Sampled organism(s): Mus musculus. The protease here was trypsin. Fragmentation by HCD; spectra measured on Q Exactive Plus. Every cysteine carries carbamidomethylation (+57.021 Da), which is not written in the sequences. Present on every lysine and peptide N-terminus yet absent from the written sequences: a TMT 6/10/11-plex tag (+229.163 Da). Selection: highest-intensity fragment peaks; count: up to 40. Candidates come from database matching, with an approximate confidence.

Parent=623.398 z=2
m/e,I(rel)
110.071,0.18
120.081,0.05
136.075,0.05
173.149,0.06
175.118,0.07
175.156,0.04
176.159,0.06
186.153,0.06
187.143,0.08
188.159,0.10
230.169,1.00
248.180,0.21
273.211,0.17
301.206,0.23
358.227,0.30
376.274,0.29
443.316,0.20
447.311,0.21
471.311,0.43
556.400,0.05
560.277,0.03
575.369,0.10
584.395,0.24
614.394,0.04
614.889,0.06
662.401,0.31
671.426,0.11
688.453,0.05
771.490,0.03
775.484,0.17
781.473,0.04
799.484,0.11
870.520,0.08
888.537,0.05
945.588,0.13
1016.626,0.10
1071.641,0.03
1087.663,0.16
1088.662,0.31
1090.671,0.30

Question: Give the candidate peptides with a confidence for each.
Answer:
  AGLLSQAK 99%

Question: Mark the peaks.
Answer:
* 230.169 = intact tag
* 273.211 = a(1)
* 301.206 = b(1)
* 358.227 = b(2)
* 376.274 = y(1)
* 443.316 = a(3)
* 447.311 = y(2)
* 471.311 = b(3)
* 556.400 = a(4)
* 575.369 = y(3)
* 584.395 = b(4)
* 614.394 = precursor-H2O++
* 614.889 = precursor-NH3++
* 662.401 = y(4)
* 671.426 = b(5)
* 771.490 = a(6)
* 775.484 = y(5)
* 781.473 = b(6)-H2O
* 799.484 = b(6)
* 870.520 = b(7)
* 945.588 = y(7)

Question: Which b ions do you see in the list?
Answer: b1, b2, b3, b4, b5, b6 and b7.

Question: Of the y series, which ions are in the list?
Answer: y1, y2, y3, y4, y5 and y7.

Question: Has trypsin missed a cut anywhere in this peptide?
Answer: Missed cleavages: none.

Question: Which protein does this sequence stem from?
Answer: Exosome complex component MTR3 (Exosc6, Q8BTW3), residues 43 to 50.